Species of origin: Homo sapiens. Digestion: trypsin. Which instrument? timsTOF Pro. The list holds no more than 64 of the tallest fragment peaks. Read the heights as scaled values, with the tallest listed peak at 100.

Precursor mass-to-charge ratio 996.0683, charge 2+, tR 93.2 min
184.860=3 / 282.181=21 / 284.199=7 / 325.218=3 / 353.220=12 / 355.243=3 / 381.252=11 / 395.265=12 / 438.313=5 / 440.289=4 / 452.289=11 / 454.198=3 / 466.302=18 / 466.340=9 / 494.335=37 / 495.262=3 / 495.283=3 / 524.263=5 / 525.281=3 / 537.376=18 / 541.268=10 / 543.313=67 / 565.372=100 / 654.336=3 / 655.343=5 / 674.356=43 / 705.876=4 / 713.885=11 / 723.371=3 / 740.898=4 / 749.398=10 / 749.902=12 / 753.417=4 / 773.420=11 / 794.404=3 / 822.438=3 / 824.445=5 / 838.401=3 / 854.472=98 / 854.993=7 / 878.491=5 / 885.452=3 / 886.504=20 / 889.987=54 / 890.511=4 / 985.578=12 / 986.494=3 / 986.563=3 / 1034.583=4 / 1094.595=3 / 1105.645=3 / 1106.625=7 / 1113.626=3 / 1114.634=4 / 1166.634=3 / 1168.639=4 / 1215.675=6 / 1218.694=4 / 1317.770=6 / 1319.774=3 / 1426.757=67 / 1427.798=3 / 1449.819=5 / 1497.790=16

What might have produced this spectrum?
LVAPLAPDTQVLVMPLADK
Estimated confidence: 99%
Alternative assignments: none found

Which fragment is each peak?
{"543.313": "y5", "674.356": "y6", "773.420": "y7", "886.504": "y8", "985.578": "y9", "1113.626": "y10", "1426.757": "y13", "713.885": "y13²⁺", "1497.790": "y14", "749.398": "y14²⁺", "854.472": "y16²⁺", "889.987": "y17²⁺", "284.199": "b3", "381.252": "b4", "494.335": "b5", "565.372": "b6", "878.491": "b9", "1105.645": "b11", "1218.694": "b12", "1317.770": "b13", "740.898": "y14-NH3²⁺", "466.340": "a5", "537.376": "a6", "282.181": "int(APL)", "353.220": "int(APLA)", "440.289": "int(QVLV)", "749.902": "y14²⁺ isotope", "1114.634": "y10 isotope"}

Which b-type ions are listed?
b3, b4, b5, b6, b9, b11, b12 and b13.

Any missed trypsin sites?
It has none.

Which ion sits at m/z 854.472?
The ion y16²⁺ accounts for m/z 854.472: the last 16 residues (PLAPDTQVLVMPLADK), charge 2+.

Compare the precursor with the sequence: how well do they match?
Error +2.4 ppm vs. calculated m/z 996.0659.